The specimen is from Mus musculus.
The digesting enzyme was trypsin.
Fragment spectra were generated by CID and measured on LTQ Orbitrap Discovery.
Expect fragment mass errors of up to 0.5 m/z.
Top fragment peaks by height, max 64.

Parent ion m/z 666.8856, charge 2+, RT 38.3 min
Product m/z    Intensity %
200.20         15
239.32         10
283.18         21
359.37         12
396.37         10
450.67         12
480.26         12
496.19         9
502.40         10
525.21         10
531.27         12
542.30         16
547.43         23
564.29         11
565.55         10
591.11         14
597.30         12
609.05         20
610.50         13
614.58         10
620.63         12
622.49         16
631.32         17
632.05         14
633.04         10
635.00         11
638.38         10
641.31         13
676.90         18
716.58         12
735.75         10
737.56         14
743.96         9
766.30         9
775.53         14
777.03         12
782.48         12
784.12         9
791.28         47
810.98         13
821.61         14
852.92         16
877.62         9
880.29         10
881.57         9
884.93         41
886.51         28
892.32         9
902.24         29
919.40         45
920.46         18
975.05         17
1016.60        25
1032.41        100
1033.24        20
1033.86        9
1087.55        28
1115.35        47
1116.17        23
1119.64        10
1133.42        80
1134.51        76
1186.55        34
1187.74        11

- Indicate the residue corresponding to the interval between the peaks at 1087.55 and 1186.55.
  The gap amounts to 99.00; the matching residue is valine (V) at residue mass 99.07.

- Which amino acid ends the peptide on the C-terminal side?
  Residue: lysine (K).

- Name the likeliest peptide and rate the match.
  AKTIQMLTEAVK, 99%

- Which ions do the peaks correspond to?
  b2+ = 200.20, b3-H2O+ = 283.18, y7++ or b4-H2O+ = 396.37, b5-NH3+ = 525.21, b5+ = 542.30, y5+ = 547.43, y11++ = 631.32, y7+ = 791.28, y8+ = 919.40, y8+ iso1 = 920.46, b9+ = 1016.60, y9+ = 1032.41, y9+ iso1 = 1033.24, b10+ = 1087.55, y10+ = 1133.42, b11+ = 1186.55, b11+ iso1 = 1187.74